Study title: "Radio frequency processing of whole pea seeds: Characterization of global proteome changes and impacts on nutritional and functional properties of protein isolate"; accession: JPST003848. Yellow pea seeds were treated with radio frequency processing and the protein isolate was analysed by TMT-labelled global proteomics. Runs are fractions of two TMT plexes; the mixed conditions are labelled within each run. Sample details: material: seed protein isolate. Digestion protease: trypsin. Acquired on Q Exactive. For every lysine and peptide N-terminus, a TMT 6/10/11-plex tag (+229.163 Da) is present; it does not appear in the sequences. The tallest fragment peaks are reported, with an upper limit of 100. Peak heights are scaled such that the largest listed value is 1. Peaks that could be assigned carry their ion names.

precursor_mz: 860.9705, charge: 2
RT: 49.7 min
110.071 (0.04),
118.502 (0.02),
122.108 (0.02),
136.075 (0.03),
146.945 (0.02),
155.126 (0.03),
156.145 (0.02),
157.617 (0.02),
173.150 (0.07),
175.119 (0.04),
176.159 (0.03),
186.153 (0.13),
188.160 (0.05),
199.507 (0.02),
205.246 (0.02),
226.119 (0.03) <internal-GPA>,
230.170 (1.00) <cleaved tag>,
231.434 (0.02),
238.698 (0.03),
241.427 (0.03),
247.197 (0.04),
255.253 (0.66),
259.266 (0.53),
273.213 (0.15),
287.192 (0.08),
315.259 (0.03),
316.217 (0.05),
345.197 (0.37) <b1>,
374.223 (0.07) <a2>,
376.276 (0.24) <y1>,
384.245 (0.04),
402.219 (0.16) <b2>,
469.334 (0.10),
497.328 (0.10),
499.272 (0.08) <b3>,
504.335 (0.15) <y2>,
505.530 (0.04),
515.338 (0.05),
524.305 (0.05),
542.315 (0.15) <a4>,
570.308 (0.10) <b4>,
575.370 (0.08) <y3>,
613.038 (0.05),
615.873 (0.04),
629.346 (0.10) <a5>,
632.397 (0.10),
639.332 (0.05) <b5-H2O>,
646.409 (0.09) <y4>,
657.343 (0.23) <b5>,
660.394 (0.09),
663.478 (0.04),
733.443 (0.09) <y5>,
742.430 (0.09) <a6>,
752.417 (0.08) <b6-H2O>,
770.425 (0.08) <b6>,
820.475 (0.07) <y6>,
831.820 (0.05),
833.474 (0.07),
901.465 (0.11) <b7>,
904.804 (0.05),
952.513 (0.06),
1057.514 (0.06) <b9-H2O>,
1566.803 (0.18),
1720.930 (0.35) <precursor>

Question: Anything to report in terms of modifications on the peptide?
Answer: Negative.

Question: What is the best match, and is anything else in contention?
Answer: DGPASLMSSAAQK - 99%

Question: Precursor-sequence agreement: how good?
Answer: The calculated value is m/z 860.9688, and the resulting error is +1.9 ppm.

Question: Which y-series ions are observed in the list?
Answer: y1, y2, y3, y4, y5 and y6.

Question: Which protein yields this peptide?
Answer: SMP domain-containing protein (KIW84_056654, A0A9D4WYV9, Pisum sativum), residues 53 to 65.

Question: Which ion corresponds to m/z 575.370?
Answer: It is y3 at m/z 575.370: the last 3 residues (AQK), charge 1+.